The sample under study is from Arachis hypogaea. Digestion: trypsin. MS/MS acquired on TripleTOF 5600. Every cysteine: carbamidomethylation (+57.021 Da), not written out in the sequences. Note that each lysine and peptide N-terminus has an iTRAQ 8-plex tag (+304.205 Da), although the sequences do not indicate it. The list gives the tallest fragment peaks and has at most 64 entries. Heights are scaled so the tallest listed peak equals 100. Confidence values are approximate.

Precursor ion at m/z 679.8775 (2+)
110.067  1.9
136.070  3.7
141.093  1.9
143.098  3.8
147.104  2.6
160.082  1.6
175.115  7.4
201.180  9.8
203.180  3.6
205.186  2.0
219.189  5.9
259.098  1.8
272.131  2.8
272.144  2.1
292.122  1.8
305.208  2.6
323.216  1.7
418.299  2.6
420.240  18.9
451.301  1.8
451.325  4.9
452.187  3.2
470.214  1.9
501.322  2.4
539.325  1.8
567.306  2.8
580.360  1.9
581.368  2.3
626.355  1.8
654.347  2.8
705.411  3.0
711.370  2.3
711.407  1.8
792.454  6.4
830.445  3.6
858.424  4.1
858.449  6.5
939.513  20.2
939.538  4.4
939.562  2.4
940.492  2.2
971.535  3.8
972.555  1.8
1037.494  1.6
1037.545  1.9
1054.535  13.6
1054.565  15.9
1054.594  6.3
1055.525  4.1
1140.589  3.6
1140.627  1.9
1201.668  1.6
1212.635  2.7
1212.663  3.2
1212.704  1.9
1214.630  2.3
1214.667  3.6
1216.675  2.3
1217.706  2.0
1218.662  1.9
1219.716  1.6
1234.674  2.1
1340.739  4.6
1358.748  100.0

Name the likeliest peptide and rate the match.
DFSGFIVNR
Confidence: firm, 99%

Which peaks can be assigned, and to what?
mz,ion
272.131,y2-17
420.240,b1
501.322,y4
539.325,a2
567.306,b2
626.355,a3
654.347,b3
705.411,y6
711.370,b4
792.454,y7
830.445,a5
858.424,b5
939.513,y8
971.535,b6
1358.748,p

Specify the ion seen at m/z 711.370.
The ion at m/z 711.370 is b4, corresponding to the first 4 residues (DFSG), charge 1+.

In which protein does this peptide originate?
3-hydroxybutyryl-CoA dehydrogenase (Ahy_A03g014618, A0A445DYE4), residues 184 to 192 (shared; other genes: 1).

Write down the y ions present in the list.
y4, y6, y7 and y8.

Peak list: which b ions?
b1, b2, b3, b4, b5 and b6.